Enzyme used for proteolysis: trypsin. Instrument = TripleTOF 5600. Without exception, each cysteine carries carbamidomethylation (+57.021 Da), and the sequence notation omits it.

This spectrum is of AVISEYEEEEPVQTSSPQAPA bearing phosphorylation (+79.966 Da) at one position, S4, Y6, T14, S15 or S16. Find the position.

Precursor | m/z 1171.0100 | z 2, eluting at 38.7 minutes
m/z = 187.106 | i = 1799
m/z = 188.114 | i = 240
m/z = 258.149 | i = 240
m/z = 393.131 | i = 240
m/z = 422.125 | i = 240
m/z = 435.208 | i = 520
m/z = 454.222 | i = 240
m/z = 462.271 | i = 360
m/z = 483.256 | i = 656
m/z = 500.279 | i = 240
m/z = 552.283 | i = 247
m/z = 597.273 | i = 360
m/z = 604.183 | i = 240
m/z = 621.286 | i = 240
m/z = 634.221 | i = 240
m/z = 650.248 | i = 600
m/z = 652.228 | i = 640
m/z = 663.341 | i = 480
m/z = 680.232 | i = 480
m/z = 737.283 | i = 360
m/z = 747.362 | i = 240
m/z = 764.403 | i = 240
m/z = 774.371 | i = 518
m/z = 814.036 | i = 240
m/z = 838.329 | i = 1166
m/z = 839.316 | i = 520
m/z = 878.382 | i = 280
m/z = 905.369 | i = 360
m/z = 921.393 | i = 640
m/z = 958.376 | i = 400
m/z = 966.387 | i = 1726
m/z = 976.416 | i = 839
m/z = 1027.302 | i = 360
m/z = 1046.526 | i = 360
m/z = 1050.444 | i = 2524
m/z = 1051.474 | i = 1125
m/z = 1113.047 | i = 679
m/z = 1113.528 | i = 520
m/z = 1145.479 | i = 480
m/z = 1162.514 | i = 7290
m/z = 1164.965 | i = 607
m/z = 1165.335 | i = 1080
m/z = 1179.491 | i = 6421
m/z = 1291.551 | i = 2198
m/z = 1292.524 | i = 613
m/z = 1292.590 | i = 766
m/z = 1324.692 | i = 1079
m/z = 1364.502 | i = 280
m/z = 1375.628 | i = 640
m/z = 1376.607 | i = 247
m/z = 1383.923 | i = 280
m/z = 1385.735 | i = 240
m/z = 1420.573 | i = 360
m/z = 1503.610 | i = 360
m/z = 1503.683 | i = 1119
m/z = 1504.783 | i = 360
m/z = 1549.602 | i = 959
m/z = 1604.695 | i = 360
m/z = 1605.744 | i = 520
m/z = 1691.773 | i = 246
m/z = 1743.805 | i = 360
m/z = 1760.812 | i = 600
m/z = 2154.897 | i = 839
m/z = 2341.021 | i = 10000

Putting the modification on S16 matches y6 at 650.248 and b15 at 1691.773; putting it on S15 does not. The assignment to S16 agrees with y6 at 650.248, y7 at 737.283 and b15 at 1691.773, while the assignment to T14 does not. The signal assigned to b9 at 1050.444, b10 at 1179.491 and y12 at 1291.551 is compatible with S16 and not with Y6. AVISEYEEEEPVQTSS[Phospho]PQAPA, modified at S16.

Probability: 98%
Peak identities: 187.11 -> y2 | 258.15 -> y3 | 483.26 -> y5 | 650.25 -> y6 | 737.28 -> y7 | 838.33 -> y8 | 966.39 -> y9 | 1162.51 -> y11 | 1291.55 -> y12 | 1420.57 -> y13 | 500.28 -> b5 | 663.34 -> b6 | 1050.44 -> b9 | 1179.49 -> b10 | 1375.63 -> b12 | 1503.68 -> b13 | 1691.77 -> b15 | 2154.90 -> b19 | 552.28 -> y6-H3PO4 | 1145.48 -> y11-NH3 | 1743.81 -> y16-H3PO4 | 774.37 -> b7-H2O | 1760.81 -> b16-H3PO4